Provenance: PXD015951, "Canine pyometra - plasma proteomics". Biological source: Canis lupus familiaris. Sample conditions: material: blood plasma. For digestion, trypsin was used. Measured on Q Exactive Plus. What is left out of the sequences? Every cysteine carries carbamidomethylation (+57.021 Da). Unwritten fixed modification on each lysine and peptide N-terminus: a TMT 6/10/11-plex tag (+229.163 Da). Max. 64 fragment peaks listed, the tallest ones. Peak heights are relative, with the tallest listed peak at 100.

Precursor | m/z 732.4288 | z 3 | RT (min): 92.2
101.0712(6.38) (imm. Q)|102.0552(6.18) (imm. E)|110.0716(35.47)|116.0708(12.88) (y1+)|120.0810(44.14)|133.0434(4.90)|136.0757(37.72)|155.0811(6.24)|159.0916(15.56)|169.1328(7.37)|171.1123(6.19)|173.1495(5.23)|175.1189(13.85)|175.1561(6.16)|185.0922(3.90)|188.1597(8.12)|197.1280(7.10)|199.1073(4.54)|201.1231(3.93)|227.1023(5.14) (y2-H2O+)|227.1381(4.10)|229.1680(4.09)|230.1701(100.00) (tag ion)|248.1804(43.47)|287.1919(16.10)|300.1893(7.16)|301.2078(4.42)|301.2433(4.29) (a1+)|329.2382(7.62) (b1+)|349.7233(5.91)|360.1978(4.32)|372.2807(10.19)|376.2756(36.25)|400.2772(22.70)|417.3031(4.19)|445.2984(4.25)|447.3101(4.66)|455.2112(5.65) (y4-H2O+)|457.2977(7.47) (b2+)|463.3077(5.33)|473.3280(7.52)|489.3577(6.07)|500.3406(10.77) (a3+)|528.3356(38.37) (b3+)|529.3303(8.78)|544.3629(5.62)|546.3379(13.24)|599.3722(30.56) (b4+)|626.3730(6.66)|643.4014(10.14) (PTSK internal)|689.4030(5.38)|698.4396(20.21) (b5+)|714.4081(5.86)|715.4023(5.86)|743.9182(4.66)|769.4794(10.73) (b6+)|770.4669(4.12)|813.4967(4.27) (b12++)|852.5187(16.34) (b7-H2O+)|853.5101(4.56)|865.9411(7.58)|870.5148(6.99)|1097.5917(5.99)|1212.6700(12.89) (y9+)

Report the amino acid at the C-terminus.
Proline (P).

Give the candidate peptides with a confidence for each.
VQAAVATIPTSKPVEEP
Probability: 99%